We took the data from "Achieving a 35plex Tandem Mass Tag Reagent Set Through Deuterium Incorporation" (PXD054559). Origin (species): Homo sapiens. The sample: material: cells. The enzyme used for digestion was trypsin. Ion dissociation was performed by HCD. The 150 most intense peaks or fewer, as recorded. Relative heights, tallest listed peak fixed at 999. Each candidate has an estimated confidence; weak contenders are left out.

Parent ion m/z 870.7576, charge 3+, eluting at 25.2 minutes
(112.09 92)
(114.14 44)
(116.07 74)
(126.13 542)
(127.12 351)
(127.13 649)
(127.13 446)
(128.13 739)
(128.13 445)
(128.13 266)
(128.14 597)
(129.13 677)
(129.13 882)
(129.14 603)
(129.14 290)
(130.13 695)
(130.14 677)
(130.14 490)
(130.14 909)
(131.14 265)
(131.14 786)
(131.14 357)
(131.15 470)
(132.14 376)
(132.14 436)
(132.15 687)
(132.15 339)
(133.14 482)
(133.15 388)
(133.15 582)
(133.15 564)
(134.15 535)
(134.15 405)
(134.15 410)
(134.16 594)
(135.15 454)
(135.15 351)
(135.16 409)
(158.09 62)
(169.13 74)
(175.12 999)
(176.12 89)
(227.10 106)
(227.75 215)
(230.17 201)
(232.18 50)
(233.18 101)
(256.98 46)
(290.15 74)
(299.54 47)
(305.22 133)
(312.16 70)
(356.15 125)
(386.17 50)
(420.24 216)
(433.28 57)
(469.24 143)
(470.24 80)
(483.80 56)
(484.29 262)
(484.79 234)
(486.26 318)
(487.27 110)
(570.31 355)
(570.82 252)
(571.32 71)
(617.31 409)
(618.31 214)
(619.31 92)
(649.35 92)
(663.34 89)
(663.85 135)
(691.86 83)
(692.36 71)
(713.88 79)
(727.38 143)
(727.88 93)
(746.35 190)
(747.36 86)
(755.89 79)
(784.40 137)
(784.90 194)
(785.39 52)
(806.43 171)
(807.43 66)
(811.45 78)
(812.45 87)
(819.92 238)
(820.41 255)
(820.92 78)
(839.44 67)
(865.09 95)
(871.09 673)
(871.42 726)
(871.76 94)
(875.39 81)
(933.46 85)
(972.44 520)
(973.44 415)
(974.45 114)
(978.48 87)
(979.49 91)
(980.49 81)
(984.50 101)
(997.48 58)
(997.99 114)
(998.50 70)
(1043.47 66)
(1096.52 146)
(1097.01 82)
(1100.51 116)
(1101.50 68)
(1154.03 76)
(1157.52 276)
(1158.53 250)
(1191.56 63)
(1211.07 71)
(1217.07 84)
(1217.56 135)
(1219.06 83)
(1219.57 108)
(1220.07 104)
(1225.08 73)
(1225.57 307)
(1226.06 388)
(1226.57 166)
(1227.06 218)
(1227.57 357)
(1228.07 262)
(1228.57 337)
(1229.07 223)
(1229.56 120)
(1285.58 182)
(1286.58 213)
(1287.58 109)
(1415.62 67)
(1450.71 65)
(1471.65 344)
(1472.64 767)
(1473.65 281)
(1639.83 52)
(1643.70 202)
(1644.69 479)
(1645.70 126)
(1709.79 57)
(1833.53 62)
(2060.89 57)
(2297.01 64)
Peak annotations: 112.09 imm R-NH3, 126.13 reporter ion, 127.12 reporter ion, 127.13 reporter ion, 127.13 reporter ion, 128.13 reporter ion, 128.13 reporter ion, 128.13 reporter ion, 128.14 reporter ion, 129.13 reporter ion, 129.13 reporter ion, 129.14 reporter ion, 129.14 reporter ion, 130.13 reporter ion, 130.14 reporter ion, 130.14 reporter ion, 130.14 reporter ion, 131.14 reporter ion, 131.14 reporter ion, 131.14 reporter ion, 131.15 reporter ion, 132.14 reporter ion, 132.14 reporter ion, 132.15 reporter ion, 132.15 reporter ion, 133.14 reporter ion, 133.15 reporter ion, 133.15 reporter ion, 133.15 reporter ion, 134.15 reporter ion, 134.15 reporter ion, 134.15 reporter ion, 134.16 reporter ion, 135.15 reporter ion, 135.15 reporter ion, 135.16 reporter ion, 158.09 y1-NH3, 175.12 y1, 176.12 y1 M+1, 227.10 internal-PE, 290.15 y2, 305.22 cleaved tag, 312.16 internal-PVD, 356.15 internal-PEE, 420.24 b1, 469.24 y4-NH3, 470.24 y4-NH3 M+1, 484.29 b3(2+), 484.79 b3(2+) M+1, 486.26 y4, 487.27 y4 M+1, 570.31 b5(2+), 570.82 b5(2+) M+1, 571.32 b5(2+) M+2, 617.31 y5, 618.31 y5 M+1, 619.31 y5 M+2, 663.34 b7(2+), 663.85 b7(2+) M+1, 691.86 b8(2+), 692.36 b8(2+) M+1, 727.38 b9(2+), 727.88 b9(2+) M+1, 746.35 y6, 747.36 y6 M+1, 755.89 b10(2+), 784.40 b11(2+), 784.90 b11(2+) M+1, 819.92 b12(2+), 820.41 b12(2+) M+1, 820.92 b12(2+) M+2, 865.09 parent-NH3(3+), 875.39 y7, 972.44 y8, 973.44 y8 M+1, 974.45 y8 M+2, 997.48 b15(2+), 997.99 b15(2+) M+1, 998.50 b15(2+) M+2, 1043.47 y9, 1100.51 y10, 1101.50 y10 M+1, 1157.52 y11, 1158.53 y11 M+1, 1285.58 y13, 1286.58 y13 M+1, 1287.58 y13 M+2, 1471.65 y15, 1643.70 y17
Proposed peptides:
1. [TMTpro]-DK[TMTpro]DGDGEGAGGAPEEMPVDR [secure]
Calculated mass: 2609.2525 Da
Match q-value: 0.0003
From protein: Retinoic acid receptor RXR-beta (RXRB, P28702)
Protein positions: 284-303
Protein's organism: Homo sapiens
Measured neutral mass: 2609.251 Da
Order not fixed by the main ion series: K2-D3, G4-D5, G6-E7, P17-V18